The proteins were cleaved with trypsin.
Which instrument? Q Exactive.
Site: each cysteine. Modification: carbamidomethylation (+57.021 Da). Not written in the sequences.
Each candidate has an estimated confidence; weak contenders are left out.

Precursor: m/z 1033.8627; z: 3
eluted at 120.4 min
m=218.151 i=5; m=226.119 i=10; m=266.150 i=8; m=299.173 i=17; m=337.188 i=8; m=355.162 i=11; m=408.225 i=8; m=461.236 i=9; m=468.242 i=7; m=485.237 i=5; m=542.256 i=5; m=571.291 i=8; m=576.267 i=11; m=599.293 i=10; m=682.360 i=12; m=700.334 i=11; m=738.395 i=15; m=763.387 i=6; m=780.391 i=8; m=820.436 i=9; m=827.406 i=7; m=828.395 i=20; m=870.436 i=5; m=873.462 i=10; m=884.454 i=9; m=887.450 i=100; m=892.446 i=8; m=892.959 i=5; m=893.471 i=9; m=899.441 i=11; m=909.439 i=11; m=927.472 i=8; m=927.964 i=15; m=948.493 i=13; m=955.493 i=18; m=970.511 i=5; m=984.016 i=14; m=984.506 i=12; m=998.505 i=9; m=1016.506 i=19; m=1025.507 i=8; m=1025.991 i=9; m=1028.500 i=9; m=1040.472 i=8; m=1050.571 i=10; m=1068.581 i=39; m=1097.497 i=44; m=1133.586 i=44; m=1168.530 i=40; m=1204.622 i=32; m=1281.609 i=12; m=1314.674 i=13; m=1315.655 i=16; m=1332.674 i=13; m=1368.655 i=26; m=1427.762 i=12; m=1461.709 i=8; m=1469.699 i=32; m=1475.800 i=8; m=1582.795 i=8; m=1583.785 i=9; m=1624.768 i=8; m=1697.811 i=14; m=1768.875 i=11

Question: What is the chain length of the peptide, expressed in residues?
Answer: 28 residues long.

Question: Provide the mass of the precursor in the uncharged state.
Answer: 3098.566 Da, found by subtracting 1.00728 from the m/z and multiplying the difference by 3.

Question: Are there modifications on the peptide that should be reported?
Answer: No, none.

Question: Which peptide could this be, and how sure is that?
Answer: IPQEMLDKLPPAAAYEQAVFPTLDDQAK
Reliability: very high

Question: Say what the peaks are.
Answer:
887.450 → y8
1133.586 → y10
1068.581 → b9
1204.622 → y11
1016.506 → y19++
955.493 → b8
299.173 → int. QAV
1315.655 → y12-NH3
738.395 → b14++
984.016 → b18++
1332.674 → y12
948.493 → b17++
1314.674 → y12-H2O
576.267 → y5
355.162 → int. PQE
1050.571 → b9-H2O
599.293 → b5
226.119 → int. PQ
461.236 → y4
884.454 → b16++
1461.709 → y13
337.188 → int. PPAA
266.150 → int. PPA
1475.800 → b14
408.225 → int. PPAAA
1624.768 → y14
571.291 → a5
468.242 → b4
827.406 → b7
218.151 → y2
870.436 → y8-NH3

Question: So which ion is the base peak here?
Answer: m/z 887.450 is y8: the last 8 residues (PTLDDQAK), charge 1+.

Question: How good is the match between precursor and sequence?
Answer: Referenced to the computed m/z of 1033.8618, the error is +0.9 ppm.